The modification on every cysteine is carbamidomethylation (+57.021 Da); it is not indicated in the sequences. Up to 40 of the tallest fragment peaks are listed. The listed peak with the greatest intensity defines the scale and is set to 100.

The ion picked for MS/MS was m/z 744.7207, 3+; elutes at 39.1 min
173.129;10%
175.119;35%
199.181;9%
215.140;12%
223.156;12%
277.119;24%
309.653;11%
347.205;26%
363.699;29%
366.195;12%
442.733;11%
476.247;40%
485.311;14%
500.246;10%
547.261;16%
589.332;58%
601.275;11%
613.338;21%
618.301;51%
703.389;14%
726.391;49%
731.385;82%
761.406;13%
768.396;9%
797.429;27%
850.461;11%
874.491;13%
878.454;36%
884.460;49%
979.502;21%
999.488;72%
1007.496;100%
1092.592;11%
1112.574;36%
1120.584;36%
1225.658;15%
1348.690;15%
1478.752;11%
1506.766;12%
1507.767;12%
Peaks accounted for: y1 +R (175.119), y3 +AT (347.205), y4 +E (476.247), y5 +I (589.332), y6 +H (726.391), y6 2+ (363.699), y7 +A (797.429), y8 +S (884.460), y8 2+ (442.733), y9 +D (999.488), y9 2+ (500.246), y10 +L (1112.574), y11 +L (1225.658), y11 2+ (613.338), b4 (547.261), b5 +A (618.301), b5 2+ (309.653), b6 +L (731.385), b6 2+ (366.195), b7 +F (878.454), b8 +E (1007.496), b9 +L (1120.584), b11 +LD (1348.690), b13 +SA (1506.766), b5-NH3 (601.275), a6 (703.389), a7 (850.461), a8 (979.502), a9 (1092.592), int(FE) (277.119), b13 isotope (1507.767)
Leading candidate: [+27.9949]-RYAQALFELLDSAHIEATR
Certainty: likely, 80%
Runners-up: none close

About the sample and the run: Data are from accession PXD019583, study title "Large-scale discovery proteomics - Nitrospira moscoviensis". Source species: Nitrospira moscoviensis. Recorded for this sample: strain: M-1; genome: NZ_CP011801.1; material: cells; medium: NOB mineral salts medium with nitrite; setting: membrane bioreactor, steady state; extract: membrane protein fraction (DDM solubilised). The digesting enzyme was trypsin. The instrument in this experiment was Q Exactive.